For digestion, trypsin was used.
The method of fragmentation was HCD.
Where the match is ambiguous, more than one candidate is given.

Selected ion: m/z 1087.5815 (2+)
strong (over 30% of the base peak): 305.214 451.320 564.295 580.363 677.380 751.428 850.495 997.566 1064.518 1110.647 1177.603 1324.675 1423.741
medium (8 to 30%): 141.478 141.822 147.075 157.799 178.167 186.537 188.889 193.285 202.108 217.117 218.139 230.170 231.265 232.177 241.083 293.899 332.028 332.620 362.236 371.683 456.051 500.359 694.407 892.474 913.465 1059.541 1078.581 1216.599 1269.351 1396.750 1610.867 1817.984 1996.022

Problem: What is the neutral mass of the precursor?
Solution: Applying (m/z − 1.00728) × 2 yields 2173.148 Da.

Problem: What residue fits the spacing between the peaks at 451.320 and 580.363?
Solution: Here the gap is 129.043, a match for glutamate (E) with its residue mass of 129.043.

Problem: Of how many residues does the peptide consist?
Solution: It has 16 residues.

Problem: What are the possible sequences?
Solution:
* [+304.2071]-GSDLTGGGDLFVGNEK[+304.2071]	0.99

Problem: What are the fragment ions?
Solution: 305.214: whole tag | 362.236: b1 | 451.320: y1 | 564.295: b3 | 580.363: y2 | 677.380: b4 | 694.407: y3 | 751.428: y4 | 850.495: y5 | 892.474: b7 | 997.566: y6 | 1064.518: b9 | 1078.581: p-H2O^2 | 1110.647: y7 | 1177.603: b10 | 1324.675: b11 | 1396.750: y11 | 1423.741: b12 | 1610.867: y13

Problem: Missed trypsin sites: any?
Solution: None were missed.

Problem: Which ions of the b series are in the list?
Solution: b1, b3, b4, b7, b9, b10, b11 and b12.

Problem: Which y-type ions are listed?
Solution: y1, y2, y3, y4, y5, y6, y7, y11 and y13.

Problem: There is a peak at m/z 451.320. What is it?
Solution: Identity of m/z 451.320: y1 - the last residue (K), charge 1+.